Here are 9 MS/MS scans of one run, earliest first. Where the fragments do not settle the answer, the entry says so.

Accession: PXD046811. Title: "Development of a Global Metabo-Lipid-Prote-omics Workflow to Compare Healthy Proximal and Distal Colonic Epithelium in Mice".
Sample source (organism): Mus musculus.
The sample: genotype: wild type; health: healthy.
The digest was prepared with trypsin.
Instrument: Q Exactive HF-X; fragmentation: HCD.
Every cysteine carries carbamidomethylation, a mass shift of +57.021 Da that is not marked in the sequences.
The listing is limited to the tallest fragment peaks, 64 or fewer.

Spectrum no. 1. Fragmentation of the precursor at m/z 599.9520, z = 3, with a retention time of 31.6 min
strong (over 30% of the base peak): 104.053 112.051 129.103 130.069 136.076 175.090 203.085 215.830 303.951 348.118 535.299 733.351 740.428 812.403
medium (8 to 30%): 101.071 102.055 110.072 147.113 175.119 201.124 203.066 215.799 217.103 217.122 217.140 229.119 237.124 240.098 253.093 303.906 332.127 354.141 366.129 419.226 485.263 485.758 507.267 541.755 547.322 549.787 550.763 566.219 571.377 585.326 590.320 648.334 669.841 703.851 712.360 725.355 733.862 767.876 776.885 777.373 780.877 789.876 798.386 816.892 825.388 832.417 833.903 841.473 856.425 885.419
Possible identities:
  MAEQYK(+43.01)EQAEKGNTK 0.45
  MAEQYKEQAEK(+43.01)GNTK 0.30
The peaks do not settle the modification site.
What each peak is, assuming the first: imm. Y at 136.08; imm. M at 104.05; y1-H2O at 129.10; a2 at 175.09; b2 at 203.09; imm. Q at 101.07; y14-NH3^2 at 825.39; y13^2 at 798.39; y14^2 at 833.90; b3 at 332.13; y4 at 419.23; y12-NH3^2 at 725.36; y1 at 147.11; y11^2 at 669.84; y13-NH3^2 at 789.88; imm. E at 102.06; y5 at 547.32; y12^2 at 733.86

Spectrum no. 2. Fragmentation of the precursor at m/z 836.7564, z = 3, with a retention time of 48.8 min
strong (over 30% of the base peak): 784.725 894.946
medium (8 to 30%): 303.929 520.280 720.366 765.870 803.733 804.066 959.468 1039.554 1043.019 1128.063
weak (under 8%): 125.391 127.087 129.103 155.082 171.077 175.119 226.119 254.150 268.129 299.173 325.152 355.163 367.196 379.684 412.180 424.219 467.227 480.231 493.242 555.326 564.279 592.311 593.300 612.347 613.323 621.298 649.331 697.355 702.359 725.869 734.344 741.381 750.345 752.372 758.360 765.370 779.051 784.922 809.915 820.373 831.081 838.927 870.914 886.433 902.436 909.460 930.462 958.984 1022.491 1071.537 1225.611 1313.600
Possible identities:
  VGPP(+15.99)GPAGAP(+15.99)GPAGPAGEP(+15.99)GKEGPP(+15.99)GLR 0.70
What each peak is: y26^3 at 784.73; y19^2 at 894.95; y25^2 at 1128.06; y27^3 13C at 804.07; y10^2 at 520.28; y10 at 1039.55; y27^3 at 803.73; y23^2 at 1043.02; b9 at 720.37; y6 at 612.35; y14^2 at 697.36; y21^2 at 958.98; y24^2 at 1071.54; y15^2 at 725.87; internal GP-CO at 127.09; b5 at 424.22; y16-H2O^2 at 752.37; y7 at 741.38; internal GPP(+15.99) at 268.13; internal GP at 155.08; internal P(+15.99)GPAGA at 467.23; y20^2 at 930.46; internal P(+15.99)GK at 299.17; b3 at 254.15; y17^2 at 809.92; b7 at 592.31; y1 at 175.12; y5 at 555.33; internal PP(+15.99)GPAG at 493.24; y12 at 1225.61; internal GPP(+15.99)G at 325.15; p-NH3^3 at 831.08; b4 at 367.20; internal GPA at 226.12; y19-NH3^2 at 886.43; internal PAGE at 355.16; a2 at 129.10; internal P(+15.99)G at 171.08; b9-H2O at 702.36; b8 at 649.33

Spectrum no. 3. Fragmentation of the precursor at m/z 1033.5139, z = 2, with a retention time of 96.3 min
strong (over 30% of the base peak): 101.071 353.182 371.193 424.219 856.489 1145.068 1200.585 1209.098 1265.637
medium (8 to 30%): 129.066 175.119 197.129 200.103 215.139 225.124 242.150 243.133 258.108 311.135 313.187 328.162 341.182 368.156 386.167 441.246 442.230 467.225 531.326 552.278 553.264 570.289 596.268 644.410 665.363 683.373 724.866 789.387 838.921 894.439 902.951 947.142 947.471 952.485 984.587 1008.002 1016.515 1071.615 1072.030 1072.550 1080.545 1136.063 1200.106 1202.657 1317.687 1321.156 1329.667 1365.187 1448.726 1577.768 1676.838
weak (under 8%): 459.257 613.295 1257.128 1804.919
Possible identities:
  QLAEGASQQAMNAQEGFKR selected as M+2 0.65
What each peak is: a1 at 101.07; b4-H2O at 424.22; b2-NH3 at 225.12; b4 at 442.23; b6 at 570.29; b6-H2O at 552.28; b2 at 242.15; y1 at 175.12; b6-NH3 at 553.26; b3 at 313.19

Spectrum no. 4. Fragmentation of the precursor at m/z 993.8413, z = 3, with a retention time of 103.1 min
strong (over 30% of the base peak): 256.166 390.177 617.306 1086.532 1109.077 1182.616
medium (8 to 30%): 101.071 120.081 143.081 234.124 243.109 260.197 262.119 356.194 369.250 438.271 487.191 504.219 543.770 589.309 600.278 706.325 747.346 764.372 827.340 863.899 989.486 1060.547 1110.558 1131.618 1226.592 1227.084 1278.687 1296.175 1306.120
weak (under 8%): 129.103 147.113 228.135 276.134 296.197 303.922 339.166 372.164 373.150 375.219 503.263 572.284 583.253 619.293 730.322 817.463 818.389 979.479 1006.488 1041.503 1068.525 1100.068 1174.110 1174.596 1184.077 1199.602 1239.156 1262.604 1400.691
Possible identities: unknown

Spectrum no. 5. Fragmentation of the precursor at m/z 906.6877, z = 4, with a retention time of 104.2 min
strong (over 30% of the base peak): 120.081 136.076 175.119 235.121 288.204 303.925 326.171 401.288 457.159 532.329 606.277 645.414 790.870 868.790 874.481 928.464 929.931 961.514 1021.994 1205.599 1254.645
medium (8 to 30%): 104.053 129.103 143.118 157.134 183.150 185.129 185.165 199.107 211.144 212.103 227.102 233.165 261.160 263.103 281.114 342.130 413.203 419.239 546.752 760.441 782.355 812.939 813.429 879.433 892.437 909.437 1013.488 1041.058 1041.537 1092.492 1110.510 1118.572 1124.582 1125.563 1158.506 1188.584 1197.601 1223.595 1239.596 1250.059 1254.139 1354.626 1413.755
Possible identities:
  AIPHPDFNMSLLNEHTPQPEDDYSNDLMLLR selected as M+1 0.90
What each peak is: y8 at 961.51; b18^2 at 1021.99; imm. Y at 136.08; internal PEDD at 457.16; y7 at 874.48; y4 at 532.33; y1 at 175.12; y5 at 645.41; y3 at 401.29; imm. F at 120.08; y13^2 at 790.87; y2 at 288.20; internal PH at 235.12; b16^2 at 909.44; b22^2 at 1250.06; y11 at 1354.63; b18-NH3^2 at 1013.49; internal PE at 227.10; internal IP-CO at 183.15; y6 at 760.44; y9 at 1124.58; y10 at 1239.60; imm. M at 104.05; b8 at 892.44; internal IP at 211.14; b10-H2O at 1092.49; b11 at 1223.60; a2 at 157.13; internal PED at 342.13; internal TP at 199.11; y13-NH3^2 at 782.36; b2 at 185.13; b4 at 419.24; b10-H2O^2 at 546.75; b10 at 1110.51; internal DF at 263.10

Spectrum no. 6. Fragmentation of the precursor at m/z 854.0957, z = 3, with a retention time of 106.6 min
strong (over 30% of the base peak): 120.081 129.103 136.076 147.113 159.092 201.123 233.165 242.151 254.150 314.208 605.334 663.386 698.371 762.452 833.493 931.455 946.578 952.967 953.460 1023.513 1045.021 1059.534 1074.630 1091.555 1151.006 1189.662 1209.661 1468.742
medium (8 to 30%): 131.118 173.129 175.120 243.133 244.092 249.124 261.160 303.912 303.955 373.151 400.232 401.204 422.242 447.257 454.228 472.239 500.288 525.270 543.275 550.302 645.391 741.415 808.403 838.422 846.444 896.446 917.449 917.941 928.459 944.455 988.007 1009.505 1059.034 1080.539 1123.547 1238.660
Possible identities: none found

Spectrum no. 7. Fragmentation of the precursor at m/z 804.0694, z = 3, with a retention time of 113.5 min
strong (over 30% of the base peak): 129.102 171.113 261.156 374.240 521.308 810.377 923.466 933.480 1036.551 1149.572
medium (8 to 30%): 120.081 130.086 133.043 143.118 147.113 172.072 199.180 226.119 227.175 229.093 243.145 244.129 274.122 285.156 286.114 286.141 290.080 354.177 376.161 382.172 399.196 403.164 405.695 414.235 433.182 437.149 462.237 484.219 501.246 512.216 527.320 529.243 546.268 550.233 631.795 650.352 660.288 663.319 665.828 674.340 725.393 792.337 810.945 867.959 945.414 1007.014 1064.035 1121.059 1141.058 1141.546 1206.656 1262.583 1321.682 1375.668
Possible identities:
  IGNN(-17.03)FM(+15.99)DGLKDGIILCEFINK 0.60
What each peak is: y2 at 261.16; y1-H2O at 129.10; y7 at 923.47; y6 at 810.38; y8 at 1036.55; b2 at 171.11; y4 at 521.31; y3 at 374.24; y5 at 650.35; b4 at 382.17; b3 at 285.16; y2-NH3 at 244.13; internal DGLK at 414.24; y1 at 147.11; internal CEF at 437.15; imm. F at 120.08; y15^2 at 867.96; a5 at 501.25; internal II-CO at 199.18; b5 at 529.24; internal LCEF at 550.23; a2 at 143.12; a4 at 354.18; y11 at 1321.68; y7^2 at 462.24; y12^2 at 725.39; internal CE at 290.08; y10 at 1206.66; internal LCE at 403.16; internal LC at 274.12; b5-NH3 at 512.22; y6^2 at 405.70; y1-NH3 at 130.09; internal II at 227.18; internal DGL at 286.14; imm. C(cam) at 133.04; internal GN at 172.07; y2-H2O at 243.15

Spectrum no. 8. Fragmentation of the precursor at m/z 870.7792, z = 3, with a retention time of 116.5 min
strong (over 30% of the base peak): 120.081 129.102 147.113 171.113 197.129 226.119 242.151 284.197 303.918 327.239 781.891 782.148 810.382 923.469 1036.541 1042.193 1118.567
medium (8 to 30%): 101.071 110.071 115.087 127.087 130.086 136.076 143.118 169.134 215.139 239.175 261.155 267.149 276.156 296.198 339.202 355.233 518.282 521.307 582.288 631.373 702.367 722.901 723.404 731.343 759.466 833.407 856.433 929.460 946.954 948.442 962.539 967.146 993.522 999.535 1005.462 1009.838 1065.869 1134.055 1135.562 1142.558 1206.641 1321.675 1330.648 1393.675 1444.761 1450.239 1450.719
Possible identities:
  RIGNNFMDGLK(+43.01)DGIILCEFINK 0.90
What each peak is: internal GII at 284.20; y1-H2O at 129.10; y8 at 1036.54; imm. F at 120.08; y7 at 923.47; y6 at 810.38; y1 at 147.11; b2-NH3^2 at 127.09; y2 at 261.16; b8 at 948.44; b9 at 1005.46; y1-NH3 at 130.09; y11 at 1321.68; y10 at 1206.64; b7 at 833.41; y19-NH3^2 at 1134.06; b6 at 702.37; y4 at 521.31; y19^2 at 1142.56; b13^2 at 731.34

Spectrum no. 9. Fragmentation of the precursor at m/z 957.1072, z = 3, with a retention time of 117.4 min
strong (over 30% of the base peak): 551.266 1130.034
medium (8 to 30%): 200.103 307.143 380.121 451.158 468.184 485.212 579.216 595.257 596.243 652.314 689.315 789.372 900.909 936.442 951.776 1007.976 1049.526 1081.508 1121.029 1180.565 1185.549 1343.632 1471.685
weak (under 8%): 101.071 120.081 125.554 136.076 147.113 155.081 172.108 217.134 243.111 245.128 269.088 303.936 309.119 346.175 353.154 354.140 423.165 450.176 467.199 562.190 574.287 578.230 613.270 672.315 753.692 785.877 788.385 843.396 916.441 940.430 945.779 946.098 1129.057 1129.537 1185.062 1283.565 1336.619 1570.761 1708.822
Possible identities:
  QAGNNQP(+15.99)FT(-18.01)LDDVQYMIFHTPFCK 0.90
What each peak is: y4 at 551.27; b6-NH3 at 596.24; b5-NH3 at 468.18; y7 at 936.44; y8 at 1049.53; y10 at 1343.63; y9 at 1180.57; y6 at 789.37; y5 at 652.31; y14^2 at 900.91; b6-H2O at 595.26; y11 at 1471.69; b2 at 200.10; y2 at 307.14; b5 at 485.21; b6 at 613.27; a2 at 172.11; y10^2 at 672.32; imm. Y at 136.08; y13^2 at 843.40; b4-NH3 at 354.14; internal TPF at 346.18; a1 at 101.07; y12^2 at 785.88; y1 at 147.11; b4-H2O at 353.15; b5-H2O at 467.20; internal PF at 245.13; internal NQ at 243.11; internal PF-CO at 217.13; y12 at 1570.76; imm. F at 120.08